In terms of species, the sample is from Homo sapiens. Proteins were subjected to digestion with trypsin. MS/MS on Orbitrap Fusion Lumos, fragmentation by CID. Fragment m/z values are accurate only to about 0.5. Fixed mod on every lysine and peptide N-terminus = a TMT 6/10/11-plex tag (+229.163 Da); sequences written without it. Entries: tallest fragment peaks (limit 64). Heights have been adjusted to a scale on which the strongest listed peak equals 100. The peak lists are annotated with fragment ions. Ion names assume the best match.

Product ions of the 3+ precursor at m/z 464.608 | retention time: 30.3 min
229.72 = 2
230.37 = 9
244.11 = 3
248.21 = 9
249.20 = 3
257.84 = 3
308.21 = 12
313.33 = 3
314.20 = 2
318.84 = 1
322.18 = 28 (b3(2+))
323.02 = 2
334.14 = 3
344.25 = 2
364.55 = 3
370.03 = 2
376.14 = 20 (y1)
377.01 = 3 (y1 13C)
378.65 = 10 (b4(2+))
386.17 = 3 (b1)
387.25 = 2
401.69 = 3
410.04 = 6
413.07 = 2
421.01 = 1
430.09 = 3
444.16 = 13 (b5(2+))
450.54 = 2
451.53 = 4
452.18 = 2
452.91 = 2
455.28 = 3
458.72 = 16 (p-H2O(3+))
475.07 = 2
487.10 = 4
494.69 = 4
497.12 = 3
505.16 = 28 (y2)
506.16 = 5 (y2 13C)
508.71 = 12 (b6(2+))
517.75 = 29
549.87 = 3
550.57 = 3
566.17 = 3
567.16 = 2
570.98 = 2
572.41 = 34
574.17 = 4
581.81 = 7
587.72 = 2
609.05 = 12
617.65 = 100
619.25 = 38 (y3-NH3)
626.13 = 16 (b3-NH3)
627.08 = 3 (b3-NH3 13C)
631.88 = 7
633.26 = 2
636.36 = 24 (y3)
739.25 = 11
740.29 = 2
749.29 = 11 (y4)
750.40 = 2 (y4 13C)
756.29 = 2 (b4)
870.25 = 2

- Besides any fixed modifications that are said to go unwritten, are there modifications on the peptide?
  Negative.

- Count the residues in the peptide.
  A total of 7 residues.

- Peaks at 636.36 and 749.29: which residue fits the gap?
  The gap comes to 112.93. The residue that fits is leucine or isoleucine (L/I), residue mass 113.08.

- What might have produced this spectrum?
  RQELMEK
ID confidence: high, 99%
Other candidates: n/a

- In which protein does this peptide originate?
  A-kinase anchor protein 8 (AKAP8, O43823), residues 448 to 454.